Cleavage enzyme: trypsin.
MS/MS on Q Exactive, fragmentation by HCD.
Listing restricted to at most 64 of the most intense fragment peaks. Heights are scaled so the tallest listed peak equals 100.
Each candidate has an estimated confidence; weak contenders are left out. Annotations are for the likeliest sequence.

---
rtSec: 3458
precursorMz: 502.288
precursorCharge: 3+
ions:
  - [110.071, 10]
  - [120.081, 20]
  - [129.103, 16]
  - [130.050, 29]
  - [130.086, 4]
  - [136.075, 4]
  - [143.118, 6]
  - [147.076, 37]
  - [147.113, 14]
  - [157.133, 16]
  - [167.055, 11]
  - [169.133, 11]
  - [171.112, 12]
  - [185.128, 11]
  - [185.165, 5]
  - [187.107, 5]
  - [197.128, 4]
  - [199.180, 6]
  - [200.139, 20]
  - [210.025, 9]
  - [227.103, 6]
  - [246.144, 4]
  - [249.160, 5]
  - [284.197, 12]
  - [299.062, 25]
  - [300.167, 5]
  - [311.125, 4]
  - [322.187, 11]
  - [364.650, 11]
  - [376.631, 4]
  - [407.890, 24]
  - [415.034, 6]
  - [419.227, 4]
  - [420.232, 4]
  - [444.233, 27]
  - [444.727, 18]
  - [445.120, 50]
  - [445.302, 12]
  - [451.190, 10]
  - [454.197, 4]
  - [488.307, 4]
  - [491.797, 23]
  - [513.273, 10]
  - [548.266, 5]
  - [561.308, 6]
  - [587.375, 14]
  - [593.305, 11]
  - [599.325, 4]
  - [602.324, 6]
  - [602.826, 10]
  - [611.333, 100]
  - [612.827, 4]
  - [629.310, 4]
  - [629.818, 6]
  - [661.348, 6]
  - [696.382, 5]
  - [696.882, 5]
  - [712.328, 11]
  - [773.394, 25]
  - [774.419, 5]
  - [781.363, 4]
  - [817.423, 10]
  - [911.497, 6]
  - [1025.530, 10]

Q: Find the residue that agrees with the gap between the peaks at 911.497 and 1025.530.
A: The difference is 114.033, which corresponds to asparagine (N), residue mass 114.043.

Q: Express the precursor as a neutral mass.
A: The neutral mass is 1503.842 Da, from (m/z − 1.00728) × 3.

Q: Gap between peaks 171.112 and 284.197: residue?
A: For a gap of 113.085, the match is leucine or isoleucine (L/I), with residue mass 113.084.

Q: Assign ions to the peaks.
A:
immonium H 110.071
y1-H2O 129.103
y1-NH3 130.086
a2 143.118
y1 147.113
b2 171.112
b3 284.197
y11 3+ 407.890
y4 419.227
y9 2+ 513.273
y5 548.266
y11-H2O 2+ 602.324
y11-NH3 2+ 602.826
y11 2+ 611.333
y6 661.348
y13 2+ 696.382
y13 2+ isotope 696.882
y8 911.497
y9 1025.530

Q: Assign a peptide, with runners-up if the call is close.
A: LGIPVNHLIEGSQK [very high]